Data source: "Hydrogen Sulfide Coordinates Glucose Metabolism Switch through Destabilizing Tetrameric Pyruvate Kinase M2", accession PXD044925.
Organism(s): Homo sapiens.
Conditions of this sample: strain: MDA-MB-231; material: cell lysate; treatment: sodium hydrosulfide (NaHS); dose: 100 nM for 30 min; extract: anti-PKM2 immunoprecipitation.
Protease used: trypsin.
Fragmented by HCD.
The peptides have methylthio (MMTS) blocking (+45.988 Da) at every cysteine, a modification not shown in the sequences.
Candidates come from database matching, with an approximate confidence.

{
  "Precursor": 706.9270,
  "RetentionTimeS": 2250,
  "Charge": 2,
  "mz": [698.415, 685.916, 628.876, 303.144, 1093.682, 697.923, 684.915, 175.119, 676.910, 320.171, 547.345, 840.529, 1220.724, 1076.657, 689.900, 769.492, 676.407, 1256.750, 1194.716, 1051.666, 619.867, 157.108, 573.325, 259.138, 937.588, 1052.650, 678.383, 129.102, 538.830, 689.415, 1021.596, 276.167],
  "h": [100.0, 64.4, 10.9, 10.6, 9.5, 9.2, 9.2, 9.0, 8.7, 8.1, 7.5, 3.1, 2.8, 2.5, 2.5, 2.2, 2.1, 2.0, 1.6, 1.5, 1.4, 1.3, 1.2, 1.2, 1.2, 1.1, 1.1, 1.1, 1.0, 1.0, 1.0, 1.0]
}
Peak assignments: y(1) at 175.119, y(2) at 276.167, y(7) at 769.492, y(8) at 840.529, y(10) at 1093.682, y(10)++ at 547.345, b(2) at 320.171, b(4) at 573.325, b(11)++ at 619.867, y(1)-H2O at 157.108, y(2)-NH3 at 259.138, y(10)-NH3 at 1076.657, y(10)-NH3++ at 538.830, b(2)-NH3 at 303.144, b(9)-NH3 at 1021.596, b(11)-H2O at 1220.724, p-H2O++ at 697.923, p-NH3++ at 698.415
Suggested sequence: YRPRAPIIAVTR 0.90
Modified residues: none
Formula: C64H109N21O15
Theoretical neutral mass: 1411.8412 Da
Explained intensity: 61%
Cleavages seen: 5 of 11
From protein: Pyruvate kinase PKM (PKM, P14618)
Residues whose order the peaks leave open: Y1-R2, P3-R4, P6-V10